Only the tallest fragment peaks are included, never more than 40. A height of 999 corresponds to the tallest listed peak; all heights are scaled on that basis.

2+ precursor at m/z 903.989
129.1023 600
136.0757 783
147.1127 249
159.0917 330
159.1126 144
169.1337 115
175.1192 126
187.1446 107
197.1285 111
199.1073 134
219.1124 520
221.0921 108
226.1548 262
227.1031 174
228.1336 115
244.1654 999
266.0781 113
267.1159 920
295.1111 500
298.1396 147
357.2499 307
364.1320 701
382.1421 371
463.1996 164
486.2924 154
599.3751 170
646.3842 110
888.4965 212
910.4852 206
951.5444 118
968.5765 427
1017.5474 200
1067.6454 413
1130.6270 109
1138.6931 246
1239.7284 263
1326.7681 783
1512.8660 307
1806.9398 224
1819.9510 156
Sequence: YMSVSTAVQQLLEIPK
Posterior probability: 0.99
Modifications: none
Molecular formula: C81H135N19O25S
Backbone bonds with an ion: 11 of 15
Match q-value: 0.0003
Residues whose order the peaks leave open: Y1-M2, T6-A7, Q9-L11
Matched peaks:
ion	m/z
y1-H2O	129.1023
imm. Y	136.0757
y1	147.1127
y2-H2O	226.1548
VQ internal	228.1336
y2	244.1654
a2	267.1159
b2	295.1111
y3	357.2499
b3-H2O	364.1320
b3	382.1421
b4-H2O	463.1996
y4	486.2924
y5	599.3751
y8-NH3	951.5444
y8	968.5765
y9	1067.6454
y11	1239.7284
y12	1326.7681
y14	1512.8660

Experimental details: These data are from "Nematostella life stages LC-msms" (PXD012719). organism=Nematostella vectensis. Digestion enzyme: trypsin. The instrument was Q Exactive. Peaks come from MaxQuant's processed lists, in which most multiply charged fragments are given as 1+.